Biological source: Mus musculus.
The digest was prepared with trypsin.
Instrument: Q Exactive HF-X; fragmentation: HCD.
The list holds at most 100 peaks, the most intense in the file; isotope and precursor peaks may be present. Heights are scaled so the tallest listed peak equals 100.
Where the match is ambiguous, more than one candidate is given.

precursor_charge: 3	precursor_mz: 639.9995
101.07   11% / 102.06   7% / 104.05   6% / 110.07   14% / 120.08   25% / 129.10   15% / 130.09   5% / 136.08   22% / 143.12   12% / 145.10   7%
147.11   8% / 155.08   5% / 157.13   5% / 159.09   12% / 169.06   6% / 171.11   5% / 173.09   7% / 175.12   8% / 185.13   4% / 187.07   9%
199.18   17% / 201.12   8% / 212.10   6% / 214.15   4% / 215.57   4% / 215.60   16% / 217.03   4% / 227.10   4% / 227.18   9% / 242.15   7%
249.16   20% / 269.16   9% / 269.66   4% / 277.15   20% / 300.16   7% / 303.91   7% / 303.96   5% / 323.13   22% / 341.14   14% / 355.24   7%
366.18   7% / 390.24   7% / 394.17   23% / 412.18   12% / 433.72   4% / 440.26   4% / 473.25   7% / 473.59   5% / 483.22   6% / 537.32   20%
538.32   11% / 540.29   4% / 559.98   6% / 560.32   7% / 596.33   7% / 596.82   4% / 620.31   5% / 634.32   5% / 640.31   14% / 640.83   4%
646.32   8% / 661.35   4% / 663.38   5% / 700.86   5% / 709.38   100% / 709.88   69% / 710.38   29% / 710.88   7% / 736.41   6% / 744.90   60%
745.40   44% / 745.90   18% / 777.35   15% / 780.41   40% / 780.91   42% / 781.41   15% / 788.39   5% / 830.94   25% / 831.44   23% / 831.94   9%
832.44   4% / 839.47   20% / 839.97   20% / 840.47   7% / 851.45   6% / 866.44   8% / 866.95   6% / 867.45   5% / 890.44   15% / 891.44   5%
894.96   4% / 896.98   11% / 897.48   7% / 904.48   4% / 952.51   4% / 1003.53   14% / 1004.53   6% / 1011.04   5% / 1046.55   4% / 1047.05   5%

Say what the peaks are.
175.12 is y1 +R, 596.33 is y10 2+, 709.38 is y12 2+ +PE, 744.90 is y13 2+ +A, 780.41 is y14 2+ +A, 830.94 is y15 2+ +T, 866.44 is y16 2+ +A, 894.96 is y17 2+ +G, 187.07 is b2 +EG, 661.35 is y5-NH3, 700.86 is y12-NH3 2+, 169.06 is b2-H2O, 341.14 is b4-H2O, 412.18 is b5-H2O, 483.22 is b6-H2O, 102.06 is a1, 634.32 is prec-NH3 3+, 120.08 is Imm-F, 709.88 is y12 2+ 13C, 710.38 is y12 2+ 13C2, 710.88 is y12 2+ 13C3, 745.40 is y13 2+ 13C, 745.90 is y13 2+ 13C2, 780.91 is y14 2+ 13C, 781.41 is y14 2+ 13C2, 831.44 is y15 2+ 13C, 831.94 is y15 2+ 13C2, 832.44 is y15 2+ 13C3

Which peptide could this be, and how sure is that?
EGATAAPELSALEEAFRR (fairly confident)

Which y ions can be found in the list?
y1, y10, y12, y13, y14, y15, y16 and y17.

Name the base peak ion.
m/z 709.38 represents y12 2+, namely the last 12 residues (PELSALEEAFRR), charge 2+.